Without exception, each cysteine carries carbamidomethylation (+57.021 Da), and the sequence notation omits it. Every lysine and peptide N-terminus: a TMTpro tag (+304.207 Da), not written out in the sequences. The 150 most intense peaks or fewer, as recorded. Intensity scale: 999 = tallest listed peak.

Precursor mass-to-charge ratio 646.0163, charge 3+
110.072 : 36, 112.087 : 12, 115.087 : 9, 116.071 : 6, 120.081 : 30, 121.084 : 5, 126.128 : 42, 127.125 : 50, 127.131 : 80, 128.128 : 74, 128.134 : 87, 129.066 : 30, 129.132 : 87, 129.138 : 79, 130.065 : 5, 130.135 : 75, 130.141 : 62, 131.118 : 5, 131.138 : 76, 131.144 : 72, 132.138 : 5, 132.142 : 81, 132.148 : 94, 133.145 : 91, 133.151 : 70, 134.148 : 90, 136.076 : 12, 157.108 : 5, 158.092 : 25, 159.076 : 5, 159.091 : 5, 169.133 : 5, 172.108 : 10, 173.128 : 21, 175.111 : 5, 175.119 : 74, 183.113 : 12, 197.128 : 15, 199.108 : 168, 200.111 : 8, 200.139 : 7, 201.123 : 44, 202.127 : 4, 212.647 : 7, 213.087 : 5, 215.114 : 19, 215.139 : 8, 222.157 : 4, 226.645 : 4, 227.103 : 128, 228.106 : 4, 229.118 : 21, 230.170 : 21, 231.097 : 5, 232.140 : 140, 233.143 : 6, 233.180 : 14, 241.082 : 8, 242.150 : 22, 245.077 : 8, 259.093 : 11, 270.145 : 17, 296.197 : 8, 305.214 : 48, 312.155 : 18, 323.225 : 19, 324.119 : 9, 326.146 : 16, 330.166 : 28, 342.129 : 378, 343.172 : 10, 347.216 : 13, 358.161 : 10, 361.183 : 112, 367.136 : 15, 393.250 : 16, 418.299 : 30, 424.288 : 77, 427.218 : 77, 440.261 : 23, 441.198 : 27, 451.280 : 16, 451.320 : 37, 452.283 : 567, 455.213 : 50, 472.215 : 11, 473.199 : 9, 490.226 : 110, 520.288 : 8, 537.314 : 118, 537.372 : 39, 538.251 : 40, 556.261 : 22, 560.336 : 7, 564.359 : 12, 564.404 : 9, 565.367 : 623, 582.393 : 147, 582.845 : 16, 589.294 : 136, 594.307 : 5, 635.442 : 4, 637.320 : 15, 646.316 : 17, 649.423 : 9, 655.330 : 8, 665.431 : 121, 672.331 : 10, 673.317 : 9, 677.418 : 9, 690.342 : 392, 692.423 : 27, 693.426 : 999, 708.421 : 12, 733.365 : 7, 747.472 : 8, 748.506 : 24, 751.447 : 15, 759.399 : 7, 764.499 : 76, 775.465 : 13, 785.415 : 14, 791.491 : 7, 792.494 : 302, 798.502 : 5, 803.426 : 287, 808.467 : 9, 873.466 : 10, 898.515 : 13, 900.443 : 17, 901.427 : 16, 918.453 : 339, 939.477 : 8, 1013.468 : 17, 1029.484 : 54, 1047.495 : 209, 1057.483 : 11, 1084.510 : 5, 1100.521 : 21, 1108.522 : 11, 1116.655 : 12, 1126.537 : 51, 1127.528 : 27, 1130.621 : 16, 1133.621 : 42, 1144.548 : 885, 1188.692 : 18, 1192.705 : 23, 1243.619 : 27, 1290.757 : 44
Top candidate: FLQVPEDITVEEGR, 0.99
Theoretical neutral mass: 1935.0274 Da; Share of listed intensity explained: 87%; Cleavages seen: 13 of 13; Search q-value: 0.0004; Neutral mass: 1935.027 Da; Order taken from the database: none
Peaks accounted for:
| m/z | ion |
|---|---|
| 175.119 | y1 +R |
| 232.140 | y2 +G |
| 361.183 | y3 +E |
| 490.226 | y4 +E |
| 589.294 | y5 +V |
| 690.342 | y6 +T |
| 803.426 | y7 +I |
| 918.453 | y8 +D |
| 1047.495 | y9 +E |
| 1144.548 | y10 +P |
| 1243.619 | y11 +V |
| 452.283 | b1 +F |
| 565.367 | b2 +L |
| 693.426 | b3 +Q |
| 792.494 | b4 +V |
| 1133.621 | b7 +PED |
| 157.108 | y1-H2O |
| 158.092 | y1-NH3 |
| 215.114 | y2-NH3 |
| 343.172 | y3-H2O |
| 472.215 | y4-H2O |
| 473.199 | y4-NH3 |
| 672.331 | y6-H2O |
| 673.317 | y6-NH3 |
| 785.415 | y7-H2O |
| 900.443 | y8-H2O |
| 901.427 | y8-NH3 |
| 1029.484 | y9-H2O |
| 1126.537 | y10-H2O |
| 775.465 | b4-NH3 |
| 424.288 | a1 |
| 537.372 | a2 |
| 665.431 | a3 |
| 764.499 | a4 |
| 169.133 | int(VP-CO) |
| 173.128 | int(TV-CO) |
| 183.113 | int(TV-H2O) |
| 197.128 | int(VP) |
| 199.108 | int(PE-CO) |
| 201.123 | int(TV) |
| 215.139 | int(IT) |
| 227.103 | int(PE) |
| 229.118 | int(DI) |
| 231.097 | int(EE-CO) |
| 241.082 | int(EE-H2O) |
| 242.150 | int(LQ) |
| 245.077 | int(ED) |
| 259.093 | int(EE) |
| 312.155 | int(DIT-H2O) |
| 324.119 | int(PED-H2O) |
| 330.166 | int(DIT) |
| 342.129 | int(PED) |
| 358.161 | int(EDI) |
| 441.198 | int(VPED) |
| 455.213 | int(PEDI) |
| 556.261 | int(PEDIT) |
| 655.330 | int(PEDITV) |
| 112.087 | immonium R-NH3 |
| 120.081 | immonium F |
| 305.214 | whole tag |
| 126.128 | reporter |
| 127.125 | reporter |
| 127.131 | reporter |
| 128.128 | reporter |
| 128.134 | reporter |
| 129.132 | reporter |
| 129.138 | reporter |
| 130.135 | reporter |
| 130.141 | reporter |
| 131.138 | reporter |
| 131.144 | reporter |
| 132.138 | reporter |
| 132.142 | reporter |
| 132.148 | reporter |
| 133.145 | reporter |
| 133.151 | reporter |
| 134.148 | reporter |
| 121.084 | immonium F 13C |
| 200.111 | int(PE-CO) 13C |
| 202.127 | int(TV) 13C |
| 228.106 | int(PE) 13C |
| 233.143 | y2 13C |

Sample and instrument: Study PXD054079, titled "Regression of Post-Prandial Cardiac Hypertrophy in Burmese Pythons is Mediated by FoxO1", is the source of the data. The analysed material came from Python bivittatus. Protease used: trypsin. MS instrument: Q Exactive HF-X. Where isotope peaks gave a fragment's charge, it was converted to its singly charged m/z.